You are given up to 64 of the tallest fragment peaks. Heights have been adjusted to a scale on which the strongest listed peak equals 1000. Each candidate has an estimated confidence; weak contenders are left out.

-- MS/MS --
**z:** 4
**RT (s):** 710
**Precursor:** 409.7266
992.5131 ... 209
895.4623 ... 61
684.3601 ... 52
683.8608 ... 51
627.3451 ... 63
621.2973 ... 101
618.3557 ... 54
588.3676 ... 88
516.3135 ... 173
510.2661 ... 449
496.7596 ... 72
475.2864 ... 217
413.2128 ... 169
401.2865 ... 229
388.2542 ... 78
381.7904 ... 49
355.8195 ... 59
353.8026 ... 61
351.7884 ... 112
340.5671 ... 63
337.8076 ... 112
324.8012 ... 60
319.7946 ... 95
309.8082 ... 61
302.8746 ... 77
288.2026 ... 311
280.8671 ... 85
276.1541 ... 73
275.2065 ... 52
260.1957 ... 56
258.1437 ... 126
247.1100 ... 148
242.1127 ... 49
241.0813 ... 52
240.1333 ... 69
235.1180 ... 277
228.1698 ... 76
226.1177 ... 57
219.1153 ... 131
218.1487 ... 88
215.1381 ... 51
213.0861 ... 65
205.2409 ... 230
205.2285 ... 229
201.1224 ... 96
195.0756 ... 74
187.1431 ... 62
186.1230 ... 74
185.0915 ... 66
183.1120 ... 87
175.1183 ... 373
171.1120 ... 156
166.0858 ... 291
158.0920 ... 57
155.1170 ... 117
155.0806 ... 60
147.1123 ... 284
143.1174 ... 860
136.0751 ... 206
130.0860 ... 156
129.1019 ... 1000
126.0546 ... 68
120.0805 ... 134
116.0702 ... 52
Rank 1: GLVM[Oxidation]VKPGSIQPHQ[Deamidated]K
Assignment confidence: 98%
Not ruled out: none
Modifications: oxidation on M4 and deamidation on Q14
Elemental formula: C72H122N20O21S
Theoretical neutral mass: 1634.8814 Da
Mass error: -2.5 ppm
Bonds covered: 8 of 14
Taxon: Mus musculus
Measured neutral mass: 1634.877 Da
Explained peaks: 147.1123: y1; 276.1541: y2; 413.2128: y3; 510.2661: y4; 895.4623: y8; 992.5131: y9; 496.7596: y9²⁺; 683.8608: y12²⁺; 171.1120: b2; 129.1019: y1-H2O; 130.0860: y1-NH3; 258.1437: y2-H2O; 621.2973: y5-NH3; 627.3451: b6-NH3; 143.1174: a2; 242.1127: int PGS; 684.3601: y12²⁺ isotope

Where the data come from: Organism: Mus musculus. Recorded for this sample: treatment: anti-MCCA antibody pull-down. The peptides result from digestion with trypsin. Acquisition details: instrument Q Exactive, fragmentation HCD.